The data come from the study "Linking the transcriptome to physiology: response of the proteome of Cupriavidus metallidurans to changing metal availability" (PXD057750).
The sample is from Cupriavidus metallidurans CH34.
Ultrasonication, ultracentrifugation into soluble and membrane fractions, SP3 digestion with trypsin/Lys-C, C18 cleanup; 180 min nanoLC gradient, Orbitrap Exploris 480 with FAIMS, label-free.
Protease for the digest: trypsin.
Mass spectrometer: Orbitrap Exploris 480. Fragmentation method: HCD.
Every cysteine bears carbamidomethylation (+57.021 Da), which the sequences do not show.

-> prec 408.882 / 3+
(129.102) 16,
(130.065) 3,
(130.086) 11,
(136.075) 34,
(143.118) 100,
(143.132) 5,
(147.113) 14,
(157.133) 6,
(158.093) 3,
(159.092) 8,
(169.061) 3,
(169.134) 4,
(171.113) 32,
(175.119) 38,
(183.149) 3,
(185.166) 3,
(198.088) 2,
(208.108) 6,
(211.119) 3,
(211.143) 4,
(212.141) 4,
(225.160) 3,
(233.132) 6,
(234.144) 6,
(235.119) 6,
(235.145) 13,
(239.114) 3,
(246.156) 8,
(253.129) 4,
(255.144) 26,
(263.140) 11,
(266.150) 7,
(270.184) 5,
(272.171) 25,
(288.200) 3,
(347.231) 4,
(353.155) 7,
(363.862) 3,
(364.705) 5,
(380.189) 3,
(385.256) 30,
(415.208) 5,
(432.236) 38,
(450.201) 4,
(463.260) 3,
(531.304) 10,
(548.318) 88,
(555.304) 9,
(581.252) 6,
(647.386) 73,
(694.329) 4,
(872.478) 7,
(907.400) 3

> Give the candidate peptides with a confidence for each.
NTHPMLVWAR, probability 99%

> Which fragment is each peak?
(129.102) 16 none,
(130.065) 3 none,
(130.086) 11 none,
(136.075) 34 none,
(143.118) 100 none,
(143.132) 5 none,
(147.113) 14 none,
(157.133) 6 none,
(158.093) 3 y1-NH3,
(159.092) 8 immonium W,
(169.061) 3 none,
(169.134) 4 none,
(171.113) 32 none,
(175.119) 38 y1,
(183.149) 3 none,
(185.166) 3 none,
(198.088) 2 b2-H2O,
(208.108) 6 y3-NH3^2,
(211.119) 3 none,
(211.143) 4 none,
(212.141) 4 none,
(225.160) 3 none,
(233.132) 6 none,
(234.144) 6 none,
(235.119) 6 none,
(235.145) 13 none,
(239.114) 3 none,
(246.156) 8 y2,
(253.129) 4 none,
(255.144) 26 none,
(263.140) 11 none,
(266.150) 7 none,
(270.184) 5 none,
(272.171) 25 none,
(288.200) 3 none,
(347.231) 4 none,
(353.155) 7 b3,
(363.862) 3 none,
(364.705) 5 none,
(380.189) 3 none,
(385.256) 30 none,
(415.208) 5 y3-NH3,
(432.236) 38 y3,
(450.201) 4 none,
(463.260) 3 none,
(531.304) 10 y4,
(548.318) 88 none,
(555.304) 9 none,
(581.252) 6 b5,
(647.386) 73 none,
(694.329) 4 b6,
(872.478) 7 y7,
(907.400) 3 none

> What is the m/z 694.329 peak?
The ion at m/z 694.329 is b6, corresponding to the first 6 residues (NTHPML), charge 1+.